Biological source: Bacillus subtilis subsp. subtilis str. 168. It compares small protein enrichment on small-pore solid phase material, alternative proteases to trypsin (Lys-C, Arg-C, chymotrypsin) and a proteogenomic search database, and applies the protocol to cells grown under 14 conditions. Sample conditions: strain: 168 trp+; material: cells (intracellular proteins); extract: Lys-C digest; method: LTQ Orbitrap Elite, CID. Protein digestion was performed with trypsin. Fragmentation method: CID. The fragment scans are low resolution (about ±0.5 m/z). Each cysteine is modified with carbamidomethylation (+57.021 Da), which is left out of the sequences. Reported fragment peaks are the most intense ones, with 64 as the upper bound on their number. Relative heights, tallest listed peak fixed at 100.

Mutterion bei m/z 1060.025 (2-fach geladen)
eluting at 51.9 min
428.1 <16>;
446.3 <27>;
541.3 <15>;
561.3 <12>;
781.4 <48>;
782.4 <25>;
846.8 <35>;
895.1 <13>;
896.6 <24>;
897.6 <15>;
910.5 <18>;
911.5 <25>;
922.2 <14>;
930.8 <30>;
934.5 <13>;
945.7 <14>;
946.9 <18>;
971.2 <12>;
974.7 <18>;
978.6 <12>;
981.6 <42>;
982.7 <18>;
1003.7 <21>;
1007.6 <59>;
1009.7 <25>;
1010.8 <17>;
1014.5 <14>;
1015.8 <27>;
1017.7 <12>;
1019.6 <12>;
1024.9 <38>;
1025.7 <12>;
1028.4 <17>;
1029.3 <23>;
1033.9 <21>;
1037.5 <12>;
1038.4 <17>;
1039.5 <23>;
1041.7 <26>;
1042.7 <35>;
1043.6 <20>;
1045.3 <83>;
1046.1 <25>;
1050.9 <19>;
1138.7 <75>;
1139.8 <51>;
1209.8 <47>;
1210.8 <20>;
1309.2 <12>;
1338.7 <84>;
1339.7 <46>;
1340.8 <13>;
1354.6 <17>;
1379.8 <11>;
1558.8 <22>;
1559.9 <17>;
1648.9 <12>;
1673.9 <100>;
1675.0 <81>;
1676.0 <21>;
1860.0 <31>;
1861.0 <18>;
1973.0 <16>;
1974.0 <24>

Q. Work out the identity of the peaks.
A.
y3	446.3
y4	561.3
y6	781.4
y7	910.5
y8	981.6
y11	1379.8
y14++	846.8
y16++	946.9
y18++	1003.7
b6	541.3
b9	896.6
b10	1009.7
b11	1138.7
b12	1209.8
b13	1338.7
b15	1558.8
b16	1673.9
b17	1860.0
b17++	930.8
b18	1973.0
y6 M+1	782.4
b9 M+1	897.6
y8 M+1	982.7
b10 M+1	1010.8
b11 M+1	1139.8
b12 M+1	1210.8
b13 M+1	1339.7
b15 M+1	1559.9
b16 M+1	1675.0
b17 M+1	1861.0

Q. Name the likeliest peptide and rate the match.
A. (+26)-SGGAELAQRLEAEGYDWIK
Reliability: 85%